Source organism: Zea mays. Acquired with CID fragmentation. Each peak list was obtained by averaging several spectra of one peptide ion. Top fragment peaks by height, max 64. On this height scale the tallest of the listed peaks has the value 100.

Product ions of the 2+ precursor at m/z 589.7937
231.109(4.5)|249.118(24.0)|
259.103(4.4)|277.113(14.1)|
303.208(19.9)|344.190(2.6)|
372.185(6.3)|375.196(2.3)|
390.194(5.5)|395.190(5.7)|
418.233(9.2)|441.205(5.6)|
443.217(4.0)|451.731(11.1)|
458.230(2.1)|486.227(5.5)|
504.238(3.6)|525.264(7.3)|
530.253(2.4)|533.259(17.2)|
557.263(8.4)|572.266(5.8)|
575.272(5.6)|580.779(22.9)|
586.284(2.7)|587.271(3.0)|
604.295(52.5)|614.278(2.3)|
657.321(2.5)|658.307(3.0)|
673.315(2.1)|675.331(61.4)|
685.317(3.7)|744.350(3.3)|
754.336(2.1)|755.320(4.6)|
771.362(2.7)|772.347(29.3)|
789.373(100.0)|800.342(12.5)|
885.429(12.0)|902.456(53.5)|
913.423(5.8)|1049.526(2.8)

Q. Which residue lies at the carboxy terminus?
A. Arginine (R).

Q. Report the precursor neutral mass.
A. The value is 1177.573 Da, the product of (m/z − 1.00728) and 2.

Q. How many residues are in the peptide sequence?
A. Peptide length = 10 residues.

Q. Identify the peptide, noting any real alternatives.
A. EFLNAADDKR
ID confidence: very strong, 99%

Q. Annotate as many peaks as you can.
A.
249.12: a2+
259.10: b2-H2O+
277.11: b2+
303.21: y2+
372.19: b3-H2O+
375.20: int. FLN
390.19: b3+
395.19: y7++
418.23: y3+
443.22: y8-NH3++
451.73: y8++
486.23: b4-H2O+
504.24: b4+
525.26: y9++
533.26: y4+
557.26: b5-H2O+
575.27: b5+
580.78: p-H2O++
586.28: y5-H2O+
587.27: y5-NH3+
604.30: y5+
657.32: y6-H2O+
658.31: y6-NH3+
675.33: y6+
771.36: y7-H2O+
772.35: y7-NH3+
789.37: y7+
885.43: y8-NH3+
902.46: y8+
1049.53: y9+

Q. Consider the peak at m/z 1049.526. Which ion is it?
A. The peak at m/z 1049.526 belongs to y9+, i.e. the last 9 residues (FLNAADDKR), charge 1+.

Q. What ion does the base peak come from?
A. Ion y7+ is the peak at m/z 789.373: the last 7 residues (NAADDKR), charge 1+.